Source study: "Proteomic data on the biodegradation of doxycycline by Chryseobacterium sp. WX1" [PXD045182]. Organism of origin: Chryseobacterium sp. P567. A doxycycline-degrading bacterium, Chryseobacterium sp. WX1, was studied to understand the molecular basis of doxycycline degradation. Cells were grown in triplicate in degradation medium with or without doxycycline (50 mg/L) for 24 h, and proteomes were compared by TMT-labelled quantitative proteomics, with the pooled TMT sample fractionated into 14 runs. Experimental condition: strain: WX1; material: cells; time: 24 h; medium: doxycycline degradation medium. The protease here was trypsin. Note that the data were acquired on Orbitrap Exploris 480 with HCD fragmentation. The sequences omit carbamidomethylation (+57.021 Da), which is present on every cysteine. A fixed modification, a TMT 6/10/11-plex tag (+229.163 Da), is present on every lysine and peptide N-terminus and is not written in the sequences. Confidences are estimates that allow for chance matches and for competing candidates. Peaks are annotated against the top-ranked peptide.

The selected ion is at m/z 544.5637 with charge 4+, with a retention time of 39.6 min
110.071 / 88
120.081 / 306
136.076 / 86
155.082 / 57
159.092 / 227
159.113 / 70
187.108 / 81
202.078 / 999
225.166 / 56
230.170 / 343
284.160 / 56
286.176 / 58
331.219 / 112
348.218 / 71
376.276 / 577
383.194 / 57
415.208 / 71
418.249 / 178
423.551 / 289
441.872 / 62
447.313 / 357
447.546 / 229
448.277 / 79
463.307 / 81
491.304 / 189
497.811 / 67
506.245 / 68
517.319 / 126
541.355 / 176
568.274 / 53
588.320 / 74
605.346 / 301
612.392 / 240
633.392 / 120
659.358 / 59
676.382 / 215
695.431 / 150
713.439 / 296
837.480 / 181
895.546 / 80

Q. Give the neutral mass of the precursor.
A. M = (m/z − 1.00728) × 4 = 2174.226 Da.

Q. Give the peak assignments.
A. y1 = 376.276; cleaved tag = 230.170; y3 = 605.346; b5 = 713.439; b4 = 612.392; y4 = 676.382; y2 = 491.304; b3 = 541.355; b5-H2O = 695.431; b1 = 331.219; b7-H2O = 895.546; y3-NH3 = 588.320; y4-NH3 = 659.358; int. LAT = 286.176

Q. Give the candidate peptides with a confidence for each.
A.
1) TPLATISVATDSLANDK (secure)

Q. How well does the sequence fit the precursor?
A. The calculated m/z equals 544.5623; accordingly, the error equals +2.6 ppm.

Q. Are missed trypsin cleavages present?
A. No.